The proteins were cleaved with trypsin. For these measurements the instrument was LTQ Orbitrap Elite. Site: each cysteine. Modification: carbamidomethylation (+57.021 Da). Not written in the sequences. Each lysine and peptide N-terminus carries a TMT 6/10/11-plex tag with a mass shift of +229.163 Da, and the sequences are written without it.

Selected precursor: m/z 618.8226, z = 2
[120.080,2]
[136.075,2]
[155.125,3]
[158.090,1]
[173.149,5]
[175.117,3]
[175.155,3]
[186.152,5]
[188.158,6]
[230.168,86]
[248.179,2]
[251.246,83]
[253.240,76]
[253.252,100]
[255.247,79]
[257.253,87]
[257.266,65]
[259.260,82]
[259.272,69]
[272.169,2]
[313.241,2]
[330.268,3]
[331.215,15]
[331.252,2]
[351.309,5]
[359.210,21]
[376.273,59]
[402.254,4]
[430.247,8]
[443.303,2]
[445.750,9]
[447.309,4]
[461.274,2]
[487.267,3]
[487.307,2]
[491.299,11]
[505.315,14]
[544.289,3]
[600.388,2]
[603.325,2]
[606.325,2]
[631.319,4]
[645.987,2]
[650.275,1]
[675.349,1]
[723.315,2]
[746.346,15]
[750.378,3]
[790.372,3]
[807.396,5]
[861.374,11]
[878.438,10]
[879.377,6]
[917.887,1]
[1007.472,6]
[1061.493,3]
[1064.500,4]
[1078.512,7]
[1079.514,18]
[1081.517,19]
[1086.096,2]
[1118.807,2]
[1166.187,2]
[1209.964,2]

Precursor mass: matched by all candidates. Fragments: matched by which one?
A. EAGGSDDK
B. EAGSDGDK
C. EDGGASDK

A fits best.

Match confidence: 0.99
Labelled peaks:
m/z 376.273: y1
m/z 491.299: y2
m/z 606.325: y3
m/z 750.378: y5
m/z 807.396: y6
m/z 878.438: y7
m/z 359.210: b1
m/z 430.247: b2
m/z 487.267: b3
m/z 544.289: b4
m/z 631.319: b5
m/z 746.346: b6
m/z 861.374: b7
m/z 675.349: y4-H2O
m/z 790.372: y6-NH3
m/z 331.215: a1
m/z 402.254: a2
m/z 603.325: a5
m/z 230.168: intact tag